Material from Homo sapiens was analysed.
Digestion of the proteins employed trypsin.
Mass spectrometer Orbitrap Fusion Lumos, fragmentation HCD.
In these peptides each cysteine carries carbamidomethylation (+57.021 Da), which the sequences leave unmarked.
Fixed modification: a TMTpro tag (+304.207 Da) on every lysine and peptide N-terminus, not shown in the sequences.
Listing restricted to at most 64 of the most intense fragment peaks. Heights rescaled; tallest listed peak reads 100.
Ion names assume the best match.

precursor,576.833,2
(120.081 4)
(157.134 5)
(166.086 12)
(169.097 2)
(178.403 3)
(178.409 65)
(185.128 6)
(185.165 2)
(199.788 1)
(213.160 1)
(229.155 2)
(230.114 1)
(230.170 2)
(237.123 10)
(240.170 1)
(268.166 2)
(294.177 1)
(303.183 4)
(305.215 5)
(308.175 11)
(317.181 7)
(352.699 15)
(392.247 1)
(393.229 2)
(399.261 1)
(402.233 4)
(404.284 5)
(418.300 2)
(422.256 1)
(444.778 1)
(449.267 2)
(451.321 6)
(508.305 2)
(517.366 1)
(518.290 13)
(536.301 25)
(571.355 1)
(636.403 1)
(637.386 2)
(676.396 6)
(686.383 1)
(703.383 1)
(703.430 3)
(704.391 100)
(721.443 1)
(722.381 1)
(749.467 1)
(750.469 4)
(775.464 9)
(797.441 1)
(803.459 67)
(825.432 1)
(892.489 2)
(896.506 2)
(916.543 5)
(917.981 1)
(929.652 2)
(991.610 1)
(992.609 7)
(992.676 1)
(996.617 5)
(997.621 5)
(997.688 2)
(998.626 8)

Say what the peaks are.
y1 +F: 166.086
y2 +A: 237.123
b1 +S: 392.247
b2 +G: 449.267
b3 +S: 536.301
b5 +PA: 704.391
b6 +V: 803.459
b7 +L: 916.543
b3-H2O: 518.290
b5-H2O: 686.383
a3: 508.305
a5: 676.396
a6: 775.464
internal LA-CO: 157.134
internal PA: 169.097
internal LA: 185.128
internal VL-CO: 185.165
internal VL: 213.160
internal PAV: 268.166
immonium F: 120.081
intact tag: 305.215

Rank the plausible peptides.
SGSPAVLAF
ID confidence: almost certain, 99%

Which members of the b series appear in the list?
b1, b2, b3, b5, b6 and b7.